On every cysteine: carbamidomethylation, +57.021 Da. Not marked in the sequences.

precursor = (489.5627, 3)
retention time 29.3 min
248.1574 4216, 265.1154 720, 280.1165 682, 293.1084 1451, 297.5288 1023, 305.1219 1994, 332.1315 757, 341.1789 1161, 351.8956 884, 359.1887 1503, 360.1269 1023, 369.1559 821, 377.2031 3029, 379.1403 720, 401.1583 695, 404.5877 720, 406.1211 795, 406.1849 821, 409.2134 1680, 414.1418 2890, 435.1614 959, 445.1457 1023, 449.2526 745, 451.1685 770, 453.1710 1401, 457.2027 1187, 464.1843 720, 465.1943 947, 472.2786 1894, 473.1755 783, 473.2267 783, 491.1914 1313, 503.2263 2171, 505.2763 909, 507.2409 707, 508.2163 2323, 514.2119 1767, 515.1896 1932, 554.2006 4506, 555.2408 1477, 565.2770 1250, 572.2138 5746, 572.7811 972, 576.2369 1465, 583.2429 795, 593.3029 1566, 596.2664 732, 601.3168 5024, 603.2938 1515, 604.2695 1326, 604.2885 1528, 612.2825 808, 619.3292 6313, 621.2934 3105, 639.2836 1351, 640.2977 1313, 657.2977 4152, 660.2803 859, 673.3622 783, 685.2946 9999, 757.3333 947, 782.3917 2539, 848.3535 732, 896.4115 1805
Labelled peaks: y2 +TK 248.1574; y3 +E 377.2031; y5 +EL 619.3292; y6 +Y 782.3917; b3 +M(ox)EH 414.1418; b4 +T 515.1896; b5 +G 572.2138; b6 +L 685.2946; b7 +Y 848.3535; y3-H2O 359.1887; y4-H2O 472.2786; y5-H2O 601.3168; b5-CH4SO 508.2163; b5-H2O 554.2006; b6-CH4SO 621.2934; a6 657.2977
Proposed peptide: M(ox)EHTGLYELETK, confident, 99%
Mods: oxidation on M1
Molecular formula: C63H99N15O23S
Share of listed intensity explained: 53%
Backbone bonds with an ion: 7 of 11
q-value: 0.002
Precursor neutral mass: 1465.666 Da
Stretches of unproven order: M1-H3, E8-L9, T11-K12

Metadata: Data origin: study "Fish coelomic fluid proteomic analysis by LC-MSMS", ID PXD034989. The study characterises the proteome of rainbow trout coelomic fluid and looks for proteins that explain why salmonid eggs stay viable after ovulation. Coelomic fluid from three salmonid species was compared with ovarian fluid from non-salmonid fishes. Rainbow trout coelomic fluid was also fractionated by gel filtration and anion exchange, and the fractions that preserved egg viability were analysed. Proteins were cut into peptides with trypsin. The experiment used timsTOF Pro as its mass spectrometer.